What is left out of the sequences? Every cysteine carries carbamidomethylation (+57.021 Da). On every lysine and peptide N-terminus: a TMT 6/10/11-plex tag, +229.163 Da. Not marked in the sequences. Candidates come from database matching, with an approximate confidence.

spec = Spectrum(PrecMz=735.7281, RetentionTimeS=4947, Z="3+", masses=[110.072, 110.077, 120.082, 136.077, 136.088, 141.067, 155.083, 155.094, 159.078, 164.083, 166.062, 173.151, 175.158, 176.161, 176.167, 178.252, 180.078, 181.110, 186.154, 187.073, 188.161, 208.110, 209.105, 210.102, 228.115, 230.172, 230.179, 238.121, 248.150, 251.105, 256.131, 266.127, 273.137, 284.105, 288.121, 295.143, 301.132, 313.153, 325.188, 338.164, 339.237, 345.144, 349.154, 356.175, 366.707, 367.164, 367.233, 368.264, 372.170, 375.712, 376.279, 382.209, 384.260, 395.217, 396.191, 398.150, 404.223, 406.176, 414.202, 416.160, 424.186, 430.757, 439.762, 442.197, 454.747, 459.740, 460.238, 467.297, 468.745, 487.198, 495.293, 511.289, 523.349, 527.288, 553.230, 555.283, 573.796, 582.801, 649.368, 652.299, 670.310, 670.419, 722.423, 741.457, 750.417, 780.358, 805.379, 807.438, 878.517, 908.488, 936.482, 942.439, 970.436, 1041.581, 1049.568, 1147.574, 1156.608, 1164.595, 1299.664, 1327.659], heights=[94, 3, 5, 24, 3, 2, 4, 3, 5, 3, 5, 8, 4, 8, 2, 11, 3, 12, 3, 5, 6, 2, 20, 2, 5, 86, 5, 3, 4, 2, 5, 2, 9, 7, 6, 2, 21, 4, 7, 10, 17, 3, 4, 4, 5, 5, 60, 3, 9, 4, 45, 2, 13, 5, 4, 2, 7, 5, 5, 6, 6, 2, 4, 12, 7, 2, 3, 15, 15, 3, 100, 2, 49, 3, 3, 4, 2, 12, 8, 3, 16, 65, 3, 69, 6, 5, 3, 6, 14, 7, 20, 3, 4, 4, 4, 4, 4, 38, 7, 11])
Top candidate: HQPGTGEIDYHAFFK [high]
Mods: only the fixed ones | Formula: C97[13C]8H151N23[15N]2O27 | Calculated mass: 2204.1420 Da | Error: +9.3 ppm | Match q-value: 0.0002 | From protein: Hydroxypyruvate isomerase (Dhaf_1174, B8G117) | Precursor neutral mass: 2204.162 Da | Residues the ladder does not order: P3-G4
Peaks accounted for: 376.279: y1 | 523.349: y2 | 670.419: y3 | 741.457: y4 | 878.517: y5 | 439.762: y5(2+) | 1041.581: y6 | 1156.608: y7 | 367.233: b1 | 495.293: b2 | 248.150: b2(2+) | 649.368: b4 | 325.188: b4(2+) | 750.417: b5 | 375.712: b5(2+) | 807.438: b6 | 404.223: b6(2+) | 936.482: b7 | 468.745: b7(2+) | 1049.568: b8 | 1164.595: b9 | 582.801: b9(2+) | 1327.659: b10 | 366.707: b5-H2O(2+) | 395.217: b6-H2O(2+) | 459.740: b7-H2O(2+) | 1147.574: b9-NH3 | 573.796: b9-H2O(2+) | 339.237: a1 | 467.297: a2 | 722.423: a5 | 908.488: a7 | 1299.664: a10 | 141.067: int. GT-H2O | 155.083: int. PG | 159.078: int. GT | 181.110: int. HA-CO | 187.073: int. GE | 209.105: int. HA | 238.121: int. PGT-H2O | 256.131: int. PGT | 273.137: int. YH-CO | 288.121: int. TGE | 301.132: int. YH | 313.153: int. PGTG | 345.144: int. GTGE | 356.175: int. HAF | 372.170: int. YHA | 416.160: int. DYH | 442.197: int. PGTGE | 487.198: int. DYHA | 555.283: int. PGTGEI | 110.072: imm(H) | 120.082: imm(F) | 136.077: imm(Y) | 230.172: cleaved tag

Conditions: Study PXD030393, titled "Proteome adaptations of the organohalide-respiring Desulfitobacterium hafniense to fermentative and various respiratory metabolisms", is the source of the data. Organism(s): Desulfitobacterium hafniense DCB-2. The sample: strain: DCB-2; material: cells; extract: OFF-Gel peptide fraction; fraction: 07. enzyme=trypsin. Spectra were acquired by HCD fragmentation; the instrument was Orbitrap Fusion Lumos.